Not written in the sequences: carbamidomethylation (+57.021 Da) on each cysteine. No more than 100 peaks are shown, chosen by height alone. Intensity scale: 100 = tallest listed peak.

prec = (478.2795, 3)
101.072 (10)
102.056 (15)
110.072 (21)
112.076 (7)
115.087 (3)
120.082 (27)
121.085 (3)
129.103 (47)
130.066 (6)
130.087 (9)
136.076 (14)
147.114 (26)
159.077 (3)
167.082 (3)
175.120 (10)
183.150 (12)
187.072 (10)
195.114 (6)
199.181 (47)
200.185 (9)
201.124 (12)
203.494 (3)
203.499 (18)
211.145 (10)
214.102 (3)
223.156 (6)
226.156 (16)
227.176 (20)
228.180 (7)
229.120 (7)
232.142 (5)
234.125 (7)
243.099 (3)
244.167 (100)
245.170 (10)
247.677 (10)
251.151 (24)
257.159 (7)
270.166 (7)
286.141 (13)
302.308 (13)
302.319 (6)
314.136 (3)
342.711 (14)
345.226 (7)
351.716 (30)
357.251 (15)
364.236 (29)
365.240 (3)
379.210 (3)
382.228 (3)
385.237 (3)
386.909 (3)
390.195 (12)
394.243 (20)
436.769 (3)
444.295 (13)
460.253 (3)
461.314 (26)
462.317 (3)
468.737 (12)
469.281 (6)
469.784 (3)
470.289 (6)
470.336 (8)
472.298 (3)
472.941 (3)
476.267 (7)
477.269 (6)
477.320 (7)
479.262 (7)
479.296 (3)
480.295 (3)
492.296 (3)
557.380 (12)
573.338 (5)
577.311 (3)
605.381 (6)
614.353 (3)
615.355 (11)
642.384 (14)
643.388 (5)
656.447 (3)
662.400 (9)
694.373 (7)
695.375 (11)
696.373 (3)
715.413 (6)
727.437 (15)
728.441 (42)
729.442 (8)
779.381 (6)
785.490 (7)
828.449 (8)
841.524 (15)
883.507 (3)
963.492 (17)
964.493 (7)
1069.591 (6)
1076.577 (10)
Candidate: ILHLQGEGDIIPK - 99%
Modified residues: none
Elemental formula: C65H109N17O19
Calculated mass: 1431.8086 Da
Precursor mass error: +5.6 ppm
Share of listed intensity explained: 44%
Bonds covered: 9 of 12
Source protein: Kinesin-like protein KIF20A (KIF20A, Q29RT6)
Protein's organism: Bos taurus
Stretches of unproven order: L4-Q5, G8-D9
Identified fragments: 147.114 y1; 244.167 y2; 357.251 y3; 470.336 y4; 642.384 y6; 828.449 y8; 1069.591 y10; 227.176 b2; 364.236 b3; 605.381 b5; 662.400 b6; 963.492 b9; 1076.577 b10; 129.103 y1-H2O; 130.087 y1-NH3; 226.156 y2-H2O; 199.181 a2; 286.141 internal GDI; 379.210 internal HLQ; 492.296 internal LHLQ; 101.072 imm Q; 102.056 imm E; 110.072 imm H; 200.185 a2 13C; 228.180 b2 13C; 245.170 y2 13C; 365.240 b3 13C; 643.388 y6 13C; 964.493 b9 13C

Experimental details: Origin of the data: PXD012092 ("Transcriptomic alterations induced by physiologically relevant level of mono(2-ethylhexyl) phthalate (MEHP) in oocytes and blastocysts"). The sample material stems from Bos taurus. Conditions of this sample: material: in vitro matured oocytes (pool of 200). The digestion used trypsin. The measurements were made on Q Exactive.